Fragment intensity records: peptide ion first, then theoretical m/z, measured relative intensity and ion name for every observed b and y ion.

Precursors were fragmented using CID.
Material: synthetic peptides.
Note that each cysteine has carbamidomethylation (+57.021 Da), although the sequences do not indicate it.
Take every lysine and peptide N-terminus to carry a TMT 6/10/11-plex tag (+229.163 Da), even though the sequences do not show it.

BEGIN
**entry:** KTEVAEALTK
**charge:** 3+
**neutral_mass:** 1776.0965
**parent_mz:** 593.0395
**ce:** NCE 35
m/e	I	annotation
294.218	3	b1++
331.226	3	y4++
344.742	3	b2++
376.276	32	y1
395.747	15	y5++
409.263	65	b3++
458.797	44	b4++
477.323	63	y2
480.800	8	y7++
494.316	52	b5++
545.321	19	y8++
558.837	100	b6++
594.355	8	b7++
595.845	3	y9++
650.897	37	b8++
661.445	32	y4
701.421	21	b9++
790.487	18	y5
817.518	5	b3
861.524	16	y6
916.587	3	b4
960.593	10	y7
987.624	3	b5
1116.667	3	b6
1187.704	3	b7
END

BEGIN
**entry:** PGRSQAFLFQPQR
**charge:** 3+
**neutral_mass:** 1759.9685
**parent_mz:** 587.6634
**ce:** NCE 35
m/e	I	annotation
175.119	9	y1
270.676	5	b3++
303.178	1	y2
314.192	5	b4++
378.222	8	b5++
384.244	6	b2
394.724	6	y6++
400.230	24	y3
413.740	7	b6++
468.259	1	y7++
487.274	24	b7++
503.777	5	y8++
528.289	15	y4
540.346	5	b3
543.817	49	b8++
567.806	11	y9++
611.322	3	y10++
617.351	38	b9++
627.378	6	b4
675.357	33	y5
681.380	100	b10++
717.884	8	y12++
729.906	9	b11++
788.441	18	y6
793.936	37	b12++
826.473	2	b6
935.510	9	y7
973.542	5	b7
1006.547	5	y8
1086.626	4	b8
1134.605	2	y9
1221.637	2	y10
1233.694	3	b9
1361.753	4	b10
END

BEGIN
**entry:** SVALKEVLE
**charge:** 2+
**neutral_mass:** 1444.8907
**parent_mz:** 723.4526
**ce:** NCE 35
m/e	I	annotation
317.202	9	b1
416.271	8	b2
479.328	16	b5++
480.302	1	y6++
487.308	10	b3
489.255	2	y4
515.821	2	y7++
543.850	99	b6++
565.355	3	y8++
593.384	97	b7++
600.392	20	b4
649.926	100	b8++
846.513	9	y5
957.650	3	b5
959.597	9	y6
1030.635	16	y7
1086.692	4	b6
1129.703	7	y8
1185.761	1	b7
END